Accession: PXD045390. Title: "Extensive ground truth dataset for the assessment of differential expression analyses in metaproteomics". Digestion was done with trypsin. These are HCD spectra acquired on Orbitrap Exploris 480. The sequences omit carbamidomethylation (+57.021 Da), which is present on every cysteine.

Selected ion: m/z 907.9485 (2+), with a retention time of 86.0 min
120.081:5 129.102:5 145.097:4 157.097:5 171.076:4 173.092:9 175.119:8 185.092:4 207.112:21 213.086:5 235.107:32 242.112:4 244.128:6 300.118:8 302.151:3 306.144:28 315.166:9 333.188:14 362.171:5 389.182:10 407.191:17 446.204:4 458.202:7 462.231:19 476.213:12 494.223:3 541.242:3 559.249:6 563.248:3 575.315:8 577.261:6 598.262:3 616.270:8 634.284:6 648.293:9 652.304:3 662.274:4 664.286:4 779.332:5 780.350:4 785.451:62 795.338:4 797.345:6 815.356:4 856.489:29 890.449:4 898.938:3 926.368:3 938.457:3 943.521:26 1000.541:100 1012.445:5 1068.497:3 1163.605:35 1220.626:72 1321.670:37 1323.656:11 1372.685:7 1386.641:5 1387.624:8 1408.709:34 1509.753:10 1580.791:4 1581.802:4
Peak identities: {"120.08": "F immonium", "145.10": "internal AT-CO", "173.09": "internal AT", "175.12": "y1", "207.11": "a2", "235.11": "b2", "306.14": "b3", "333.19": "y3", "389.18": "b4-H2O", "407.19": "b4", "462.23": "y4", "476.21": "b5-H2O", "494.22": "b5", "575.32": "y5", "577.26": "b6-H2O", "634.28": "b7-H2O", "785.45": "y7", "797.35": "b8-H2O", "815.36": "b8", "856.49": "y8", "898.94": "prec-H2O++", "943.52": "y9", "1000.54": "y10", "1012.45": "b11-H2O", "1163.61": "y11", "1220.63": "y12", "1321.67": "y13", "1408.71": "y14", "1509.75": "y15", "1580.79": "y16", "1581.80": "y16 M+1"}
Candidate: SFATSTGYGSAPLIESAR [high, 99%]
Monoisotopic mass: 1813.8846 Da; Error: -1.2 ppm; Matched intensity: 79%; Bond coverage: 14 of 17
Another precursor seems to contribute: SPDPAQSEAKPEADGWEM[+15.9949]MPGMMGR (3+, m/z 907.72): b2 185.09, b3 300.12, y6 648.29, y7 779.33, y8 926.37